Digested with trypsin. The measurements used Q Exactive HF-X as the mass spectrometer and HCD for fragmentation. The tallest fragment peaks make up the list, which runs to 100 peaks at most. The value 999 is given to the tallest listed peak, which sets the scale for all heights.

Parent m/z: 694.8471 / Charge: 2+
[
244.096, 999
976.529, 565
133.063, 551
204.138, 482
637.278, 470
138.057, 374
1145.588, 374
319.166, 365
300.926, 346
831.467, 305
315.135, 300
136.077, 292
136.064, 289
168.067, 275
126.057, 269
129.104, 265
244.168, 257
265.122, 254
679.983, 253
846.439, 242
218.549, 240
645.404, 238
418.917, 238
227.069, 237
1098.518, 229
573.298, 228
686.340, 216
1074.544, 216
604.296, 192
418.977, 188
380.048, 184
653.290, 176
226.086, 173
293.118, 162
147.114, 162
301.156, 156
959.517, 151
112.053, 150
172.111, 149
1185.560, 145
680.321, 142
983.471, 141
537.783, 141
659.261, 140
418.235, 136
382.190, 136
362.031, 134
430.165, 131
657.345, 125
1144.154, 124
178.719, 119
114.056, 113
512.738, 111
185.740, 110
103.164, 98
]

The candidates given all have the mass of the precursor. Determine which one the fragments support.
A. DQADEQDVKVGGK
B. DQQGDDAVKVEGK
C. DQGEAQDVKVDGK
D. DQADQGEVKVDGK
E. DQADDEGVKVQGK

D fits best.

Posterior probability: 0.99
Peak labels: 244.10 = b2; 204.14 = y2; 1145.59 = y11; 319.17 = y3; 831.47 = y8; 315.14 = b3; 129.10 = y1-H2O; 645.40 = y6; 227.07 = b2-NH3; 573.30 = y11++; 686.34 = precursor-NH3++; 1074.54 = y10; 226.09 = b2-H2O; 147.11 = y1; 301.16 = y3-H2O; 959.52 = y9; 1185.56 = b11; 537.78 = y10++; 418.24 = y4; 430.17 = b4